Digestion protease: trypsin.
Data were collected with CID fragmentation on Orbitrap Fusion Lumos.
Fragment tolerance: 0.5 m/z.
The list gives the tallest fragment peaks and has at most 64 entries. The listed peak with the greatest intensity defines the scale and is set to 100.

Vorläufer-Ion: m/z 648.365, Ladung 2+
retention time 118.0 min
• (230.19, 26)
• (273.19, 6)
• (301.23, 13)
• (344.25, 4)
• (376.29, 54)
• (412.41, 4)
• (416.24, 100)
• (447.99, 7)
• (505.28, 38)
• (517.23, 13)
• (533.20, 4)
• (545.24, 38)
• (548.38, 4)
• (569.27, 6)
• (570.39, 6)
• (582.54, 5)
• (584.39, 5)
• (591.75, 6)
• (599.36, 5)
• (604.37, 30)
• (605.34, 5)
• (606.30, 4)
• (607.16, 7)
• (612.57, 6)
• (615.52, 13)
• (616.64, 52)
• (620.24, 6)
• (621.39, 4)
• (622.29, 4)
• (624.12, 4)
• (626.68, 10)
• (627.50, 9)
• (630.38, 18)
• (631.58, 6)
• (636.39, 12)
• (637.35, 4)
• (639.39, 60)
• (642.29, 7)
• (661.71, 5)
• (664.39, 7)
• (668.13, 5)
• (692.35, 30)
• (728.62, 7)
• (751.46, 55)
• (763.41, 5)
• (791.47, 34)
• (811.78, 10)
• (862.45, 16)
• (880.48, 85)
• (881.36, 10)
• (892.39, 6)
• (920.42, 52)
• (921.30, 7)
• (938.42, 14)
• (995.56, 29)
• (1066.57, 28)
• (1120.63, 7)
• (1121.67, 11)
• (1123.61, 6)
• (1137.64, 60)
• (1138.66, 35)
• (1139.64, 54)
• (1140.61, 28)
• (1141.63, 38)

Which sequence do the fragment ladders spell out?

Precursor at m/z 648.365 and 2+, hence neutral mass 1294.715 Da.

The y-ion series, read from the C-terminus, with a start of 19.018 (water plus a proton):
y1 376.29: +357.27 = K(+229.16)
y2 505.28: +128.99 = E
y3 604.37: +99.09 = V
y4 751.46: +147.09 = F
y5 880.48: +129.02 = E
y6 995.56: +115.08 = D
From: last y ion; to: whole peptide (MH+); difference: 300.16 = A with the terminal +229.16

With a proton (1.007) as the starting point, the b ladder from the N-terminus reads:
b1 301.23: +300.22 = A with the terminal +229.16
b2 416.24: +115.01 = D
b3 545.24: +129.00 = E
b4 692.35: +147.11 = F
b5 791.47: +99.12 = V
b6 920.42: +128.95 = E
MH+ less water exceeds the last b ion by 357.29, corresponding to K(+229.16)

[TMT6plex]-ADEFVEK[TMT6plex] matches; calculated mass 1294.717 Da.

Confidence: very high
Annotation:
m/z 273.19: a1
m/z 301.23: b1
m/z 376.29: y1
m/z 416.24: b2
m/z 505.28: y2
m/z 517.23: a3
m/z 545.24: b3
m/z 604.37: y3
m/z 605.34: y3 isotope
m/z 639.39: precursor-H2O^2
m/z 664.39: a4
m/z 692.35: b4
m/z 751.46: y4
m/z 763.41: a5
m/z 791.47: b5
m/z 862.45: y5-H2O
m/z 880.48: y5
m/z 881.36: y5 isotope
m/z 920.42: b6
m/z 921.30: b6 isotope
m/z 995.56: y6